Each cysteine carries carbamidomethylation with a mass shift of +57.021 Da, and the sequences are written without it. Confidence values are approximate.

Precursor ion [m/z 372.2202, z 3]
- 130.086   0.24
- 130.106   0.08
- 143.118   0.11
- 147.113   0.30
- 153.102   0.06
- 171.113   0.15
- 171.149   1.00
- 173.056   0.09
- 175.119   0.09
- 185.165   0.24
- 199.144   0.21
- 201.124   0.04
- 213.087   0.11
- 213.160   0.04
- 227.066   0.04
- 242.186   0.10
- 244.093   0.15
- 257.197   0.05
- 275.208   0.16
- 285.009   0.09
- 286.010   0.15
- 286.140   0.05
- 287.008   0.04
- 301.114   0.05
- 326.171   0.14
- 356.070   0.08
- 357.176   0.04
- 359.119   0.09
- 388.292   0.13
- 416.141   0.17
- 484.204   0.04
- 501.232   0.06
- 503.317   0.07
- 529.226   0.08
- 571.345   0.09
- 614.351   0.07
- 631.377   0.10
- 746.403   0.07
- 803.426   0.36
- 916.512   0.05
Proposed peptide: VVLGDQDLKK
Confidence: 0.99
Alternative assignments: -
Chemical formula: C49H87N13O16
Monoisotopic mass: 1113.6394 Da
Error: -0.5 ppm
Cleavages seen: 8 of 9
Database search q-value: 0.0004
Source protein: Factor VII-activating protease (HABP2, A0A5F5PJC3)
Location: 332-341
Organism: Equus caballus
Measured neutral mass: 1113.639 Da
Residues whose order the peaks leave open: none
Identified fragments:
a2: 171.149
y7: 803.426
y1: 147.113
int(VL-CO): 185.165
y1-NH3: 130.086
b2: 199.144
int(GDQD): 416.141
y2: 275.208
int(LG): 171.113
int(DQ): 244.093
y3: 388.292
int(LG-CO): 143.118
int(LK): 242.186
y5: 631.377
int(GD): 173.056
int(DQD): 359.119
y5-NH3: 614.351
y6: 746.403
y4: 503.317
int(LGD): 286.140
y2-H2O: 257.197
int(GDQ): 301.114
y8: 916.512
int(QDL): 357.176
int(VL): 213.160

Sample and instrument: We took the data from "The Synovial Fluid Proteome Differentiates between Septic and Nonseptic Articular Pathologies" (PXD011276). Biological source: Equus caballus. Proteins were digested with trypsin. Spectra were acquired on Q Exactive.